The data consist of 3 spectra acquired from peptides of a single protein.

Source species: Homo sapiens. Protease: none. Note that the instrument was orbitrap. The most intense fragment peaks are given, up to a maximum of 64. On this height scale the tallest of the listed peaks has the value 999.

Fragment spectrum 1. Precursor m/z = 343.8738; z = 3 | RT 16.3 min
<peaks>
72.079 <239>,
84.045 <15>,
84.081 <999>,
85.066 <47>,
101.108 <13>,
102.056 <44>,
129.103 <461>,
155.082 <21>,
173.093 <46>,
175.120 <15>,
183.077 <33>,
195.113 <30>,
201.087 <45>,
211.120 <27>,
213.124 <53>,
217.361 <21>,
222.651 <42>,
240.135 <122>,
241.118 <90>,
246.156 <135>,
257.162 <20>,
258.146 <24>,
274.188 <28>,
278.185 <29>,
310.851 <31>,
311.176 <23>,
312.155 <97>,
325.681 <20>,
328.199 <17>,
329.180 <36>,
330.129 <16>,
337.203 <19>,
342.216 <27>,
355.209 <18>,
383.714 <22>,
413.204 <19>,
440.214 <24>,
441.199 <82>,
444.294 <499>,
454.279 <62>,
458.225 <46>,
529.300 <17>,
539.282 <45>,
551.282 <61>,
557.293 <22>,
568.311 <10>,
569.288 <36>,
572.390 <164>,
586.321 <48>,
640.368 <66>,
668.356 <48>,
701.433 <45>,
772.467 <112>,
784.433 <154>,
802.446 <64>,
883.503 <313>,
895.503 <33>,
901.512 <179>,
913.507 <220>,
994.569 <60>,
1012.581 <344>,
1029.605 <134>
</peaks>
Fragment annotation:
- y2 +RV, 274.188
- y4 +VA, 444.294
- y4 2+, 222.651
- y5 +K, 572.390
- y6 +E, 701.433
- y7 +A, 772.467
- y8 +E, 901.512
- b2 +KE, 258.146
- b3 +A, 329.180
- b4 +E, 458.225
- b5 +K, 586.321
- y2-NH3, 257.162
- y3-NH3, 328.199
- y5-NH3 2+, 278.185
- y6-H2O 2+, 342.216
- y8-H2O, 883.503
- b2-H2O, 240.135
- b2-NH3, 241.118
- b3-H2O, 311.176
- b3-NH3, 312.155
- b4-H2O, 440.214
- b4-NH3, 441.199
- b5-H2O, 568.311
- b8-NH3, 895.503
- a1, 101.108
- p, 1029.605
- EA-CO internal, 173.093
- EA-H2O internal, 183.077
- EA internal, 201.087
- EAE internal, 330.129
- immonium V, 72.079
- immonium E-H2O, 84.045
- immonium K-NH3, 84.081
- immonium E, 102.056
Top candidate: KEAEKVARV
How sure: 99%

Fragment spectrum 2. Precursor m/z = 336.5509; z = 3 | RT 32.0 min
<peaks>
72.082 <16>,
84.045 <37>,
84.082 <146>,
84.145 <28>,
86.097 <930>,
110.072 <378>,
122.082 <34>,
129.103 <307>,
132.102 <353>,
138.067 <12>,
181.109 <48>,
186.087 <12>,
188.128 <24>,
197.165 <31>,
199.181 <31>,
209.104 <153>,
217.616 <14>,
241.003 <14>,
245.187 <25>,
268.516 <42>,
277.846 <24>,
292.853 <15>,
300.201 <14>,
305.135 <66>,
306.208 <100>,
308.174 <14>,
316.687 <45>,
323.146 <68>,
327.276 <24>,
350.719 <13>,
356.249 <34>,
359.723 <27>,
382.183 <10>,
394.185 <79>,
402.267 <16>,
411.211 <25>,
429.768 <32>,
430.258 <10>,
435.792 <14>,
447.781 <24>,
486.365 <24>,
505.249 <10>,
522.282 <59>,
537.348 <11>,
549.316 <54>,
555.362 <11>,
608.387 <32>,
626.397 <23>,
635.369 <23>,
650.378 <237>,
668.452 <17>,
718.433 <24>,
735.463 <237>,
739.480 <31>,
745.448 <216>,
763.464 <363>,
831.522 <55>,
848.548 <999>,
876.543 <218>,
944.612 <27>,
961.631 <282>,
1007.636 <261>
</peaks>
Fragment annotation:
- y1 +L, 132.102
- y2 +L, 245.187
- y4 +KI, 486.365
- y8 2+, 435.792
- b2 +HA, 209.104
- b3 +N, 323.146
- b4 +A, 394.185
- b5 +K, 522.282
- b6 +K, 650.378
- b7 +I, 763.464
- b8 +L, 876.543
- b3-H2O, 305.135
- b5-NH3, 505.249
- b6-H2O 2+, 316.687
- b7-H2O, 745.448
- b8-H2O 2+, 429.768
- b8-NH3 2+, 430.258
- a2, 181.109
- a7, 735.463
- a8, 848.548
- p, 1007.636
- AN internal, 186.087
- immonium K-NH3, 84.082
- immonium L/I, 86.097
- immonium H, 110.072
Top candidate: HANAKKILL
How sure: 99%

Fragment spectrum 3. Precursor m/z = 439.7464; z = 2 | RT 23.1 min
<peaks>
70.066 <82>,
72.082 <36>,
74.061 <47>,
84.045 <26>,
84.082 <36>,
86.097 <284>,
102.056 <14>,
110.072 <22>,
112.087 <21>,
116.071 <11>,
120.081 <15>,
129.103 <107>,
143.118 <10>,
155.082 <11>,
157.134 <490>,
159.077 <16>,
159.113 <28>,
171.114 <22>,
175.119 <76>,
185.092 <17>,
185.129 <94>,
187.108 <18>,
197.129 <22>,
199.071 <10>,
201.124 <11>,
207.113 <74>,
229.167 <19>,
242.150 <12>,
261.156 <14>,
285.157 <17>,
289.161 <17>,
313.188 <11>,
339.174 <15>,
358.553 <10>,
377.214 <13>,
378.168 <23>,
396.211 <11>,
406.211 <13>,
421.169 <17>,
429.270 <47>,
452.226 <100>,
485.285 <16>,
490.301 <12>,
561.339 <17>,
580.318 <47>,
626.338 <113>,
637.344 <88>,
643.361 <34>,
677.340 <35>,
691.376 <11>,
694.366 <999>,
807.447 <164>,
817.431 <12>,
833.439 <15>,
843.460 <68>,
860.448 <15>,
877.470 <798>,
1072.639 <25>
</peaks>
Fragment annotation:
- y1 +R, 175.119
- y2 +N, 289.161
- y3 +Y, 452.226
- y4 +K, 580.318
- y5 +G, 637.344
- y6 +G, 694.366
- y7 +I, 807.447
- b2 +AI, 185.129
- b3 +G, 242.150
- y6-NH3, 677.340
- y6-NH3 2+, 339.174
- a2, 157.134
- IG-CO internal, 143.118
- IG internal, 171.114
- KYN internal, 406.211
- immonium K-NH3, 84.082
- immonium L/I, 86.097
- immonium R-NH3, 112.087
Top candidate: AIGGKYNR
How sure: 99%

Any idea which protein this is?
Farnesyl pyrophosphate synthase (FDPS, P14324).

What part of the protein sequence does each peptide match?
AIGGKYNR (119-126), HANAKKILL (291-299), KEAEKVARV (359-367).

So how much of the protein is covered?
26 of its 419 residues (6%).